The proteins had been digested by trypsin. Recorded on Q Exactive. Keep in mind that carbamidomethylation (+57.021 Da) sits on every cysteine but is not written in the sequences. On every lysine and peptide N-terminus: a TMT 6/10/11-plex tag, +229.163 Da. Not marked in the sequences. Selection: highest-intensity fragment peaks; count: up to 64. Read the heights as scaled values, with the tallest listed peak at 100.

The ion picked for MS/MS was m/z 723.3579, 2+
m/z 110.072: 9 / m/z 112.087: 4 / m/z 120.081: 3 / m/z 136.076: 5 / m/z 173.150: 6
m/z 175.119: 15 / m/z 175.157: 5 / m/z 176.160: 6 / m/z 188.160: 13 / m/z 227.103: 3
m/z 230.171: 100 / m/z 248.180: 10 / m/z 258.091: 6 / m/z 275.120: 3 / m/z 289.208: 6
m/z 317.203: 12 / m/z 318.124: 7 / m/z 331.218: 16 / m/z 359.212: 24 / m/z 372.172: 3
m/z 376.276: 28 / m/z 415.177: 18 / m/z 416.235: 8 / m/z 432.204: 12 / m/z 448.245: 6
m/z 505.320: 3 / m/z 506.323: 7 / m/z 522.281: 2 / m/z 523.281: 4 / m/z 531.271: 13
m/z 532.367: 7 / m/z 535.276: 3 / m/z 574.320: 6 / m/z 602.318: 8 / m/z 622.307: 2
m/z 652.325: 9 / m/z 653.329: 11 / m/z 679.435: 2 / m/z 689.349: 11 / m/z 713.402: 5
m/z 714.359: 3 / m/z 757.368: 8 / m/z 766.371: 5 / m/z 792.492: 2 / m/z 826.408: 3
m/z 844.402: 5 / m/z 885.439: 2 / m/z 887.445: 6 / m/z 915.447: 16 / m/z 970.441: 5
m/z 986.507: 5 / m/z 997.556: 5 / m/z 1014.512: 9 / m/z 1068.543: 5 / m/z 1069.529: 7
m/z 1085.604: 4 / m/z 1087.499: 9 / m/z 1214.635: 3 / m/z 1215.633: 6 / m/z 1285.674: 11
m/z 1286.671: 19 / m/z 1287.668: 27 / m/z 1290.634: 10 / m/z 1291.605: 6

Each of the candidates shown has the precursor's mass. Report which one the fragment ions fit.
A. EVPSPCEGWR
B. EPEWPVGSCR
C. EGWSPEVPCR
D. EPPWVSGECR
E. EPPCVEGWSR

C fits best.

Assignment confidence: 99%
Annotation:
ion	m/z
y1 +R	175.119
y3 +PC	432.204
y4 +V	531.271
y6 +PE	757.368
y7 +S	844.402
y9 +GW	1087.499
b1 +E	359.212
b2 +G	416.235
b3 +W	602.318
b4 +S	689.349
b6 +PE	915.447
b7 +V	1014.512
y2-NH3	318.124
y3-NH3	415.177
a1	331.218
a3	574.320
a6	887.445
precursor-H2O^2	714.359
imm R-NH3	112.087
whole tag	230.171